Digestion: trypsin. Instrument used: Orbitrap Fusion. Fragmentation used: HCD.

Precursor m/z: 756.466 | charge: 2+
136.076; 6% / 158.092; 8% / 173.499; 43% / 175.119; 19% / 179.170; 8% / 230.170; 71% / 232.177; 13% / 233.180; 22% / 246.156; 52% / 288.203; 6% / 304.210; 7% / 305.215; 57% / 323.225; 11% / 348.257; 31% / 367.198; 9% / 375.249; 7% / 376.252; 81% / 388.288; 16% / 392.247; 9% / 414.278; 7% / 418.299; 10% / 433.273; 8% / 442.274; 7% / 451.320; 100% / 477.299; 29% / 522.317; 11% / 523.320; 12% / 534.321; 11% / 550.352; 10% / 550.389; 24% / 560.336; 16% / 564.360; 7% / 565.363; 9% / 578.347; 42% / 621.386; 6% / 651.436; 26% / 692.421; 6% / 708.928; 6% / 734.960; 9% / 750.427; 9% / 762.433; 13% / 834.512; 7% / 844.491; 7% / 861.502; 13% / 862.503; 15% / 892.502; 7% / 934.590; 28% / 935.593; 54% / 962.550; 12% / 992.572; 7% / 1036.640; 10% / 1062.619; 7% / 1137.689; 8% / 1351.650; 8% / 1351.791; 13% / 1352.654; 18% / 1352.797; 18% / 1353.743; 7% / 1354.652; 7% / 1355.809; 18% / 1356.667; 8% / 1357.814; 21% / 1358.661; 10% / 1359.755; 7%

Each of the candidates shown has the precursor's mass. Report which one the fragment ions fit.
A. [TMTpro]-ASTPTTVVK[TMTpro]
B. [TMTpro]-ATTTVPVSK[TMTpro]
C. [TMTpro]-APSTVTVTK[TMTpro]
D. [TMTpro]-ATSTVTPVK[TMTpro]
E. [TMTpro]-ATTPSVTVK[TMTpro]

E = [TMTpro]-ATTPSVTVK[TMTpro]. For the b and y ions, the match counts are 5 for A, 5 for B, 5 for C, 5 for D and 10 for E.

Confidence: firm, 99%
Peak identities: intact tag at 305.22; a1 at 348.26; b1 at 376.25; y1 at 451.32; b2 at 477.30; a3 at 550.35; y2 at 550.39; b3-H2O at 560.34; b3 at 578.35; y3 at 651.44; b5 at 762.43; b6 at 861.50; y6 at 934.59; b7 at 962.55